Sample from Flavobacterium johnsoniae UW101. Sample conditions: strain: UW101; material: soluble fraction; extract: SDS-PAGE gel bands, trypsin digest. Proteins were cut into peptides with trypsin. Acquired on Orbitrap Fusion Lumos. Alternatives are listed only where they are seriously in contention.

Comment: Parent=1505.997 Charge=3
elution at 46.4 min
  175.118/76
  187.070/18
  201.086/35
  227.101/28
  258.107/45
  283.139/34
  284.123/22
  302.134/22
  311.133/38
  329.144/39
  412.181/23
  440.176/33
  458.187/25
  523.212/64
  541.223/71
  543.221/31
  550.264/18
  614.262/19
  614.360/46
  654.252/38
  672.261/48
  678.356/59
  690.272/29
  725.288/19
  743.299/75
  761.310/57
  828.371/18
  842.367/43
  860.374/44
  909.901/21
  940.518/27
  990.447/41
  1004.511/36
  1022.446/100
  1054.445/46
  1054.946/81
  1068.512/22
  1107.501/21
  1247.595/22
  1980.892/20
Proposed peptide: EGAAETMAVLEEYNQINDLFGLPEYYEDQDKM[Oxidation]DKLM[Oxidation]DR
Confidence in the match: 0.90
Modified residues: oxidation on M32 and oxidation on M36; Molecular formula: C194H295N47O71S3; Calculated monoisotopic mass: 4515.0080 Da; Explained intensity: 76%; Source protein: Energy-dependent translational throttle protein EttA (ettA, A5FFT5); Protein positions: 96-133; Precursor neutral mass: 4514.969 Da; Residues the ladder does not order: E1-G2, T6-M7, L10-L22, P23-D30, K31-D33, L35-D37
Labelled peaks: 1022.446: y(16)-CH4SO++; 1054.946: y(16)++ iso1; 175.118: y(1); 743.299: b(8)-H2O; 541.223: b(6)-H2O; 678.356: y(5); 761.310: b(8); 672.261: b(7)-H2O; 1054.445: y(16)++; 614.360: y(5)-CH4SO; 258.107: b(3); 860.374: b(9); 842.367: b(9)-H2O; 329.144: b(4); 311.133: b(4)-H2O; 1004.511: y(8)-CH4SO; 201.086: int AE; 440.176: b(5)-H2O; 690.272: b(7); 227.101: int PE; 458.187: b(5); 284.123: int AET-H2O; 1247.595: y(10)-CH4SO; 1068.512: y(8); 302.134: int AET; 550.264: y(4); 187.070: b(2)